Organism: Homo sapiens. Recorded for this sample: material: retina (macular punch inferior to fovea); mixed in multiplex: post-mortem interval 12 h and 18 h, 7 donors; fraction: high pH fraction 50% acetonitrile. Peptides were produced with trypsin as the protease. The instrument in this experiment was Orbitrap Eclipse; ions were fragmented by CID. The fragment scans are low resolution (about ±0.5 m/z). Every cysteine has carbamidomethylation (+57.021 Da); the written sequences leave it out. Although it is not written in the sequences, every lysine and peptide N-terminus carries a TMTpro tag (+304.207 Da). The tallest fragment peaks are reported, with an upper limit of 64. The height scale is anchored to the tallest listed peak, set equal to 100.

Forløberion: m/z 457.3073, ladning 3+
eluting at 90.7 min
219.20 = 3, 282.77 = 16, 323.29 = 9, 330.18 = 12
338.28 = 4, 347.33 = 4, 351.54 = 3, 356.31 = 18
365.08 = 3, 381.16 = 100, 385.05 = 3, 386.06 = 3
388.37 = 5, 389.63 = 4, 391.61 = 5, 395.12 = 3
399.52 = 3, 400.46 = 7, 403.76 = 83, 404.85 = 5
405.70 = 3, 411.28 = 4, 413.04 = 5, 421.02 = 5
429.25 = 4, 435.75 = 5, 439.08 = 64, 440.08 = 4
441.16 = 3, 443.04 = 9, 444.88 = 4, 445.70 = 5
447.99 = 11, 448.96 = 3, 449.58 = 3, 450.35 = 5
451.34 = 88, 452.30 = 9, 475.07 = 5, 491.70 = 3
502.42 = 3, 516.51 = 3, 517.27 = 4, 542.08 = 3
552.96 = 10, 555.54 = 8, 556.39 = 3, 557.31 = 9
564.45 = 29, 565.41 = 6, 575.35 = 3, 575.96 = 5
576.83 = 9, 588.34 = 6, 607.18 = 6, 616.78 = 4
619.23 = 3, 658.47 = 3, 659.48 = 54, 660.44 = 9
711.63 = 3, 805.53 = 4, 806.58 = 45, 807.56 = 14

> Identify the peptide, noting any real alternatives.
* GLLAFLK [0.98]

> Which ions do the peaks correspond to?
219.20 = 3 [unknown], 282.77 = 16 [y2++], 323.29 = 9 [unknown], 330.18 = 12 [b4++]
338.28 = 4 [unknown], 347.33 = 4 [unknown], 351.54 = 3 [unknown], 356.31 = 18 [y3++]
365.08 = 3 [unknown], 381.16 = 100 [unknown], 385.05 = 3 [unknown], 386.06 = 3 [unknown]
388.37 = 5 [unknown], 389.63 = 4 [unknown], 391.61 = 5 [unknown], 395.12 = 3 [unknown]
399.52 = 3 [unknown], 400.46 = 7 [unknown], 403.76 = 83 [b5++], 404.85 = 5 [unknown]
405.70 = 3 [unknown], 411.28 = 4 [unknown], 413.04 = 5 [unknown], 421.02 = 5 [unknown]
429.25 = 4 [unknown], 435.75 = 5 [unknown], 439.08 = 64 [unknown], 440.08 = 4 [unknown]
441.16 = 3 [unknown], 443.04 = 9 [unknown], 444.88 = 4 [unknown], 445.70 = 5 [unknown]
447.99 = 11 [unknown], 448.96 = 3 [unknown], 449.58 = 3 [unknown], 450.35 = 5 [unknown]
451.34 = 88 [y1], 452.30 = 9 [y1 13C], 475.07 = 5 [unknown], 491.70 = 3 [unknown]
502.42 = 3 [unknown], 516.51 = 3 [unknown], 517.27 = 4 [unknown], 542.08 = 3 [unknown]
552.96 = 10 [unknown], 555.54 = 8 [unknown], 556.39 = 3 [unknown], 557.31 = 9 [unknown]
564.45 = 29 [y2], 565.41 = 6 [y2 13C], 575.35 = 3 [unknown], 575.96 = 5 [unknown]
576.83 = 9 [unknown], 588.34 = 6 [b3], 607.18 = 6 [unknown], 616.78 = 4 [unknown]
619.23 = 3 [unknown], 658.47 = 3 [unknown], 659.48 = 54 [b4], 660.44 = 9 [b4 13C]
711.63 = 3 [unknown], 805.53 = 4 [unknown], 806.58 = 45 [b5], 807.56 = 14 [b5 13C]

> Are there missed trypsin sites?
No site was missed.